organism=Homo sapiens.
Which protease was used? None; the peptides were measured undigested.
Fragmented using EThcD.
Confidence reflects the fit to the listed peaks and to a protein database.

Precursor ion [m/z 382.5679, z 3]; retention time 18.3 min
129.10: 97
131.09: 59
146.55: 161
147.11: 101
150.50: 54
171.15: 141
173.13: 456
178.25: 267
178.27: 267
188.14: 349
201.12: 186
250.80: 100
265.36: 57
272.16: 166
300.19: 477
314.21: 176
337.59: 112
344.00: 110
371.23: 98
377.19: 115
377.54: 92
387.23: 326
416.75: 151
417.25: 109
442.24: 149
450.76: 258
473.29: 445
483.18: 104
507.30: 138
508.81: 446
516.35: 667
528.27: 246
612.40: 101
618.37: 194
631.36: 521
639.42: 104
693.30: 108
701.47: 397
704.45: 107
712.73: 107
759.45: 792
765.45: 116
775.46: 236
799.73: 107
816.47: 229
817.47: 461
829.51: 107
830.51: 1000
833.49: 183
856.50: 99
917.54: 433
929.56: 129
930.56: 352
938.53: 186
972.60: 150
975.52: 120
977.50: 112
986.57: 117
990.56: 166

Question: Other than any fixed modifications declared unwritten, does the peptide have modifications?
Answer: No, nothing to report.

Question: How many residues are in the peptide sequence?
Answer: Residue count: 11.

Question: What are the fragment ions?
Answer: y(1) +K at 147.11; y(7) at 775.46; y(8)++ +G at 416.75; y(9)++ +I at 473.29; z(1) +K at 131.09; z(6) at 631.36; z(7) +K at 759.45; z(8) +G at 816.47; z(9) +I at 929.56; b(2) +SI at 201.12; b(3) +I at 314.21; b(4) +G at 371.23; b(9)++ at 450.76; c(5) at 516.35; c(7) +KG at 701.47; c(8) +E at 830.51; c(9) +S at 917.54; c(10)++ +V at 508.81; y(1)-H2O at 129.10; z(8)+H at 817.47; z(9)+H at 930.56; a(2) at 173.13

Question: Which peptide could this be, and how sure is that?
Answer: SIIGKKGESVK
Probability correct: 99%

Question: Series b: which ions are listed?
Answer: b2, b3, b4 and b9.